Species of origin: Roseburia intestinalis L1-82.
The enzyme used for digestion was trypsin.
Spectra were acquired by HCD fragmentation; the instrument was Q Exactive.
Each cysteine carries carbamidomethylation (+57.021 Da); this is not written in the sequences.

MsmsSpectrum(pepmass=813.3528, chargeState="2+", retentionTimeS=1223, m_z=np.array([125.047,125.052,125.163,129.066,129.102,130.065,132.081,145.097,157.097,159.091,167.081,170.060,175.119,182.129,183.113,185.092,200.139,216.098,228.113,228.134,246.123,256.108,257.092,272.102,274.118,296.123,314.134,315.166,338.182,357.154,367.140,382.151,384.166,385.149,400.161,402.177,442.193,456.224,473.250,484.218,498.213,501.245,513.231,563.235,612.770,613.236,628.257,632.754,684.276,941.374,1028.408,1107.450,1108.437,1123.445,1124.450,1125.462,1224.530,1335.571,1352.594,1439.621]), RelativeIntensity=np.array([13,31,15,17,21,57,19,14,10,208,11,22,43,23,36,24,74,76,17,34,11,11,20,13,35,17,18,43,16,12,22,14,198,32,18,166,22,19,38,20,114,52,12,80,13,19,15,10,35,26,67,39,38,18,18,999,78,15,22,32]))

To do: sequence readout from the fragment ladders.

Precursor m/z 813.3528, charge 2+, neutral mass 1624.691 Da.

From a start of water plus a proton (19.018), the y ions read from the C-terminal end:
y1 175.119: +156.101 = R
y2 338.182: +163.063 = Y
y3 498.213: +160.031 = C(+57.02)
y4 613.236: +115.023 = D
y5 684.276: +71.040 = A
y7 941.374: +257.098 = perhaps A + W, or C(+57.02) + P, or E + Q (order unknown)
y8 1028.408: +87.034 = S
y9 1125.462: +97.054 = P
y10 1224.530: +99.068 = V
y11 1352.594: +128.064 = Q
y12 1439.621: +87.027 = S
The whole peptide (MH+) lies 186.08 above the last y ion, matching W

From the N-terminus, the b series, with one proton (1.007) as its origin:
b2 274.118: +273.111 = perhaps C(+57.02) + L/I, or S + W (order unknown)
b3 402.177: +128.059 = Q
b4 501.245: +99.068 = V

Putting the steps together: WSQVPS[257.098 Da]ADCYR. This is not a full sequence.

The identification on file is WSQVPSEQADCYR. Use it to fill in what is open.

257.098 Da is EQ, whose residues add up to 257.101.
Calculated mass 1624.694 Da; observed 1624.691 Da.

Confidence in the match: very strong, 99%
Matched peaks:
157.10: int. PS-CO
159.09: immonium W
167.08: int. PS-H2O
175.12: y(1)+
185.09: int. PS
200.14: int. QV-CO
216.10: int. SQ
228.13: int. QV
246.12: a(2)+
256.11: b(2)-H2O+
274.12: b(2)+
296.12: int. PSE-H2O
314.13: int. PSE
315.17: int. SQV
338.18: y(2)+
384.17: b(3)-H2O+
385.15: b(3)-NH3+
402.18: b(3)+
442.19: int. PSEQ
473.25: a(4)+
484.22: b(4)-NH3+
498.21: y(3)+
501.25: b(4)+
513.23: int. PSEQA
563.24: y(9)++
612.77: y(10)++
613.24: y(4)+
628.26: int. PSEQAD
684.28: y(5)+
941.37: y(7)+
1028.41: y(8)+
1107.45: y(9)-H2O+
1108.44: y(9)-NH3+
1125.46: y(9)+
1224.53: y(10)+
1335.57: y(11)-NH3+
1352.59: y(11)+
1439.62: y(12)+